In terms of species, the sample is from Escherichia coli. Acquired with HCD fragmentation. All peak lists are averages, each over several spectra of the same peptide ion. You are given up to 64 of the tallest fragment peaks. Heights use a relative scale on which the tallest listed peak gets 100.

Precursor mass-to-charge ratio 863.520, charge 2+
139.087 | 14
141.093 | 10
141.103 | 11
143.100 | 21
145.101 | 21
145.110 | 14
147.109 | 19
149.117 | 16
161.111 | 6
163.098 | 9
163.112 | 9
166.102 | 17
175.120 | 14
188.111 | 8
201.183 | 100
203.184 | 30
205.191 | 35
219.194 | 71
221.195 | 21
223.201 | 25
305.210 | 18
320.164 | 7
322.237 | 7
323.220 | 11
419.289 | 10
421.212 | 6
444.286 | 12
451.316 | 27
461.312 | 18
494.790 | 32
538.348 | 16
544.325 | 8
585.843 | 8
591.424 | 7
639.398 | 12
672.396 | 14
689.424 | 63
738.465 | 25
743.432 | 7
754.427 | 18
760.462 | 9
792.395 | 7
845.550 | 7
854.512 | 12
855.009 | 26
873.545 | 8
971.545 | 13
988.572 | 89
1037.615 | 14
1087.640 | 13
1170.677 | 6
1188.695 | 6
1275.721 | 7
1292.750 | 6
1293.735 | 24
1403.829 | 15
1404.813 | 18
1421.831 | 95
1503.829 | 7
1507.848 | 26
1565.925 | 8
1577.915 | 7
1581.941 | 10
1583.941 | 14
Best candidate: (itraq8)-RIDAIDVTSK(itraq8)
Confidence: near certain, 99%
Also possible: none found
Mods: an iTRAQ 8-plex tag on the N-terminus and an iTRAQ 8-plex tag on K10
Intensity explained: 37%
Cleavages seen: 8 of 9
Protein match: Respiratory nitrate reductase 1 beta chain (narH, P11349)
Protein positions: 498-507
Taxon: Escherichia coli
Assigned peaks: 451.316: y(1), 538.348: y(2), 639.398: y(3), 738.465: y(4), 1037.615: y(7), 461.312: b(1), 689.424: b(3), 760.462: b(4), 873.545: b(5), 988.572: b(6), 494.790: b(6)^2+, 1087.640: b(7), 544.325: b(7)^2+, 1188.695: b(8), 1275.721: b(9), 672.396: b(3)-17, 743.432: b(4)-17, 971.545: b(6)-17, 1170.677: b(8)-18, 585.843: b(8)-18^2+, 845.550: a(5), 854.512: precursor-18^2+, 855.009: precursor-17^2+, 305.210: cleaved tag